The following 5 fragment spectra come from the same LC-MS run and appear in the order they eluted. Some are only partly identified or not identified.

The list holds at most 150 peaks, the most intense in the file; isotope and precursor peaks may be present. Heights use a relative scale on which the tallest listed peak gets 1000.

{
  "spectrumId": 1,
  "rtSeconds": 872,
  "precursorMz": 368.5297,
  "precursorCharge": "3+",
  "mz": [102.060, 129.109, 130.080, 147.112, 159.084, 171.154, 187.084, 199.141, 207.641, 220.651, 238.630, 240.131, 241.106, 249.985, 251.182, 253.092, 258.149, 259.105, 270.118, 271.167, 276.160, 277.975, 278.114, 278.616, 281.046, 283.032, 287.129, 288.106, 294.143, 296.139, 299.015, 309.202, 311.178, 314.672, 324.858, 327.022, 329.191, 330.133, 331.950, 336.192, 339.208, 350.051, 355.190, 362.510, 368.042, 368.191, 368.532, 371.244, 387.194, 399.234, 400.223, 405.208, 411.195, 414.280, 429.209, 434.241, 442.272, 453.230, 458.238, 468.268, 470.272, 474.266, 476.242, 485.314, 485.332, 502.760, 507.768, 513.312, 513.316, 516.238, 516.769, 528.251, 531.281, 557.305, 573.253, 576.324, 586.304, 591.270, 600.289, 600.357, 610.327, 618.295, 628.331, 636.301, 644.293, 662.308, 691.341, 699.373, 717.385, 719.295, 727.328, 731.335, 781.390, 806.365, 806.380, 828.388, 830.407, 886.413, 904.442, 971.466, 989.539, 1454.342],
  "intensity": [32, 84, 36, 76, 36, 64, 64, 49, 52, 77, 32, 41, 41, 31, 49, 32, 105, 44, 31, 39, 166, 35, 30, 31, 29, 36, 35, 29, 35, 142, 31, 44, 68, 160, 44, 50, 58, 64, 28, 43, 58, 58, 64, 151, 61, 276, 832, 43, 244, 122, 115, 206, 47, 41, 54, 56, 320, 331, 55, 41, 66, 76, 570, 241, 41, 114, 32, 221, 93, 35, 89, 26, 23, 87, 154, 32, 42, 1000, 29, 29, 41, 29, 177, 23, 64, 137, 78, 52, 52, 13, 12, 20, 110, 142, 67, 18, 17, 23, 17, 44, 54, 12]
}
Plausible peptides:
1) AKELADAEEK | 99%
Matched intensity: 56%
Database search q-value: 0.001
Order taken from the database: none
Peak labels:
- 147.112: y1+
- 276.160: y2+
- 405.208: y3+
- 476.242: y4+
- 591.270: y5+
- 296.139: y5++
- 662.308: y6+
- 904.442: y8+
- 516.769: y9++
- 329.191: b3+
- 442.272: b4+
- 513.312: b5+
- 628.331: b6+
- 314.672: b6++
- 699.373: b7+
- 258.149: y2-H2O+
- 387.194: y3-H2O+
- 458.238: y4-H2O+
- 573.253: y5-H2O+
- 287.129: y5-H2O++
- 644.293: y6-H2O+
- 886.413: y8-H2O+
- 507.768: y9-H2O++
- 311.178: b3-H2O+
- 610.327: b6-H2O+
- 485.314: a5+
- 368.532: precursor+++
- 330.133: int. AEE

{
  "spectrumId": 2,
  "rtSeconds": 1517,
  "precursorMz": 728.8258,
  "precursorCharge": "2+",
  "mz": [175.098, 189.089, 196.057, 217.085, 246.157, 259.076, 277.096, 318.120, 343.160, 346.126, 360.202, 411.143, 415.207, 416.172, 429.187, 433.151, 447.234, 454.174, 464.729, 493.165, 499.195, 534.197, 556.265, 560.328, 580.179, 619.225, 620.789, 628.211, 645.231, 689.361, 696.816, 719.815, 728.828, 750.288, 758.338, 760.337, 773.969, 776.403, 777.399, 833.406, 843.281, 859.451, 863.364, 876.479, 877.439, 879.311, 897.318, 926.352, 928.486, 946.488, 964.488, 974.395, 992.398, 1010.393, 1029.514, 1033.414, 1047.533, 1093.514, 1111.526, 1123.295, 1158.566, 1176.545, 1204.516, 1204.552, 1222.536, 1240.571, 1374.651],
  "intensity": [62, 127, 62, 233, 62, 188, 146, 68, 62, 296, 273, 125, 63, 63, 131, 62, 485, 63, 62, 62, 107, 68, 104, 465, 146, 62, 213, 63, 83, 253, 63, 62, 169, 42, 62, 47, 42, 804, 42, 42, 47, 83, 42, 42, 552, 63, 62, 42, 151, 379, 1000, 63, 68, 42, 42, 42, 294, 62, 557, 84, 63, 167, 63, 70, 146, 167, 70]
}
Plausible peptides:
1) SEEM(ox)STSELSGGAR | 99%
Matched intensity: 62%
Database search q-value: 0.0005
Order taken from the database: S1-E2, A13-R14
Peak labels:
- 246.157: y2+
- 360.202: y4+
- 447.234: y5+
- 560.328: y6+
- 689.361: y7+
- 776.403: y8+
- 877.439: y9+
- 964.488: y10+
- 1111.526: y11+
- 556.265: y11++
- 1240.571: y12+
- 620.789: y12++
- 217.085: b2+
- 346.126: b3+
- 493.165: b4+
- 897.318: b8+
- 1010.393: b9+
- 859.451: y9-H2O+
- 1093.514: y11-H2O+
- 1222.536: y12-H2O+
- 879.311: b8-H2O+
- 992.398: b9-H2O+
- 189.089: a2+
- 719.815: precursor-H2O++
- 777.399: y8+ isotope

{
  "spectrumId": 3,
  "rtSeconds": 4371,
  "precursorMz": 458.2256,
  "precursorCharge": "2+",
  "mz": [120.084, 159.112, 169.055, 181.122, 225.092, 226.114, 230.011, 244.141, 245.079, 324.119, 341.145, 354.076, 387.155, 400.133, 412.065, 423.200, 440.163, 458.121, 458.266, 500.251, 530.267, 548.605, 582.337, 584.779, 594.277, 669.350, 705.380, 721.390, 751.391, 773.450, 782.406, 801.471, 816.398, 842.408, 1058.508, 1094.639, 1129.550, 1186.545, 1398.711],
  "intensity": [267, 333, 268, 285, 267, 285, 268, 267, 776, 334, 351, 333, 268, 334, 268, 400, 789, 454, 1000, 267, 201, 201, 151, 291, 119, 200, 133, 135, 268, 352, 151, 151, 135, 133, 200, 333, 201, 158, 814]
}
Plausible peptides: unassigned

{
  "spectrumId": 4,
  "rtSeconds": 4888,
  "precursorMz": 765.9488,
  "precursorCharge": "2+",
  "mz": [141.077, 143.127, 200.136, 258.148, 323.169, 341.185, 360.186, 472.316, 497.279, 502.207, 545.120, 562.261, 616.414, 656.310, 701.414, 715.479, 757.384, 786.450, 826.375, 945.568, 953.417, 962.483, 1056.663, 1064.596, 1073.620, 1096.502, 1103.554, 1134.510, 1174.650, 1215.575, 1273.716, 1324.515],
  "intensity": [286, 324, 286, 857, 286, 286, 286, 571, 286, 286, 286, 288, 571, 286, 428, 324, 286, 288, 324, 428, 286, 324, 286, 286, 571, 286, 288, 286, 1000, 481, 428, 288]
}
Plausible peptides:
1) SGLVTQTEVATALIK | 90%
Matched intensity: 35%
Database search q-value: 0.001
Order taken from the database: S1-L3, T7-E8, A10-K15
Peak labels:
- 616.414: y6+
- 715.479: y7+
- 945.568: y9+
- 1073.620: y10+
- 1174.650: y11+
- 1273.716: y12+
- 258.148: b3+

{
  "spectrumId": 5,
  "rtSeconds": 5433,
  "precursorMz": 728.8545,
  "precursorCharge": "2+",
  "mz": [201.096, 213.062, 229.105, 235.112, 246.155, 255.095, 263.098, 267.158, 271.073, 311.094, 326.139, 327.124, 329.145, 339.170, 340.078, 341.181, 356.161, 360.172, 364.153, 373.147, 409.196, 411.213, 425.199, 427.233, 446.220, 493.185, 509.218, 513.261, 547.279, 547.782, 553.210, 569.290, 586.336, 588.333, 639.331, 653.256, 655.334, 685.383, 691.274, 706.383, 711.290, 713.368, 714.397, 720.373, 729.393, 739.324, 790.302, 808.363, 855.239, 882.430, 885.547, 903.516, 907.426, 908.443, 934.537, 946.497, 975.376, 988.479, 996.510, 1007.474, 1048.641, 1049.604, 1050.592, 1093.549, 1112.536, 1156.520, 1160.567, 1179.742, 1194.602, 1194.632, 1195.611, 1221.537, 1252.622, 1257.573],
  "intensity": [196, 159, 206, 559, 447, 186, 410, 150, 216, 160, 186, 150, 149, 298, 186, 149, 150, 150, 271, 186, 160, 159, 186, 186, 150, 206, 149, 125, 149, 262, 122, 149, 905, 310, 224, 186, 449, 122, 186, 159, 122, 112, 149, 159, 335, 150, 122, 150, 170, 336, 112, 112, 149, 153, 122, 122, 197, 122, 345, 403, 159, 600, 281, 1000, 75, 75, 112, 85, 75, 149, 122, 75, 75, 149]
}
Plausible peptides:
1) DFTPNNIFFDAR | 50%
Peak labels:
- 246.155: y2+
- 655.334: y5+
- 996.510: y8+
- 1093.549: y9+
- 547.279: y9++
- 1194.602: y10+
- 263.098: b2+
- 364.153: b3+
- 235.112: a2+

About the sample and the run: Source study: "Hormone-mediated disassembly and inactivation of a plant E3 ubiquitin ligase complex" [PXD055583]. The specimen is from Arabidopsis thaliana. The study asks how the hormone abscisic acid (ABA) stabilizes its receptor PYL8 by affecting the assembly of CRL4-CDDD E3 ubiquitin ligase complexes and their association with the COP9 signalosome (CSN) in Arabidopsis. Proteomic analysis was used to identify proteins associated with these complexes. Samples loaded on concentrator gel, in-gel trypsin digestion (Bruker Proteineer); nanoLC on BEH C18 column, 150 min gradient; TripleTOF 5600, positive ESI, information-dependent acquisition. Digested with trypsin. What were the spectra measured on? TripleTOF 5600.